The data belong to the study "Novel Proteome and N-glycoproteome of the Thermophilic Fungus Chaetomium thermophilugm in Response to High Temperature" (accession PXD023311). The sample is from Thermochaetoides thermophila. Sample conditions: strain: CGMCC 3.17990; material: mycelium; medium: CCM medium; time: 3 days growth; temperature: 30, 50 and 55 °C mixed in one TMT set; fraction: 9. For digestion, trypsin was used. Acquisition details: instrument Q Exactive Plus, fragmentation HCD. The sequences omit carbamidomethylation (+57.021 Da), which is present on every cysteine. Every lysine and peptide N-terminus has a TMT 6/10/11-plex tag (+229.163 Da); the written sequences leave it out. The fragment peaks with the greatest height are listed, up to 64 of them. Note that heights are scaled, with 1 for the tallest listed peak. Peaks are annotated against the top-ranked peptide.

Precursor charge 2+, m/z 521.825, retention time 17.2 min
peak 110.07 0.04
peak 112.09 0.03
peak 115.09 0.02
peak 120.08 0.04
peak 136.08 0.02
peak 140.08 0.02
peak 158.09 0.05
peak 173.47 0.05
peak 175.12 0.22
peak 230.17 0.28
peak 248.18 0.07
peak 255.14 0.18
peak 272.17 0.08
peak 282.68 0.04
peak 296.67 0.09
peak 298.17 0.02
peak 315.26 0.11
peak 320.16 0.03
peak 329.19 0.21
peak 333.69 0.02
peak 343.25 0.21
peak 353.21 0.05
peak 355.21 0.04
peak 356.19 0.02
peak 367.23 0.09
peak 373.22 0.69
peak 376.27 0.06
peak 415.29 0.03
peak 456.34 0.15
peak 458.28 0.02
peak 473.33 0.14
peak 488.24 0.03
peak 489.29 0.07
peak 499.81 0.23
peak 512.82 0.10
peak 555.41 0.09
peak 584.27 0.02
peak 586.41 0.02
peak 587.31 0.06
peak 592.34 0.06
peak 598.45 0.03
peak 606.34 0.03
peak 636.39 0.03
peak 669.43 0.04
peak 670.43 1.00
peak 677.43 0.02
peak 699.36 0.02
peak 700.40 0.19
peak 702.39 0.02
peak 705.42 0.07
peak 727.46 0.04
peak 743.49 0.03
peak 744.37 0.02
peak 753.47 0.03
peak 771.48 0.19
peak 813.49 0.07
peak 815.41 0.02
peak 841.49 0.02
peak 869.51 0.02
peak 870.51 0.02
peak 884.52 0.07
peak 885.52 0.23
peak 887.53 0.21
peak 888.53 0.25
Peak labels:
175.12,y1 +R
272.17,y2 +P
373.22,y3 +T
488.24,y4 +D
587.31,y5 +V
700.40,y6 +I
343.25,b1 +I
456.34,b2 +I
555.41,b3 +V
670.43,b4 +D
771.48,b5 +T
158.09,y1-NH3
255.14,y2-NH3
355.21,y3-H2O
356.19,y3-NH3
753.47,b5-H2O
315.26,a1
743.49,a5
512.82,parent-H2O^2+
112.09,R-NH3 immonium
230.17,cleaved tag
Best candidate: IIVDTPR
Reliability: very high, 99%
Not ruled out: none
Chemical formula: C44[13C]4H84N11[15N]O13
Calculated monoisotopic mass: 1041.6385 Da
Cleavages seen: 6 of 6
Protein match: Uncharacterized protein (CTHT_0034160, G0S647)
Order not shown by the fragments: none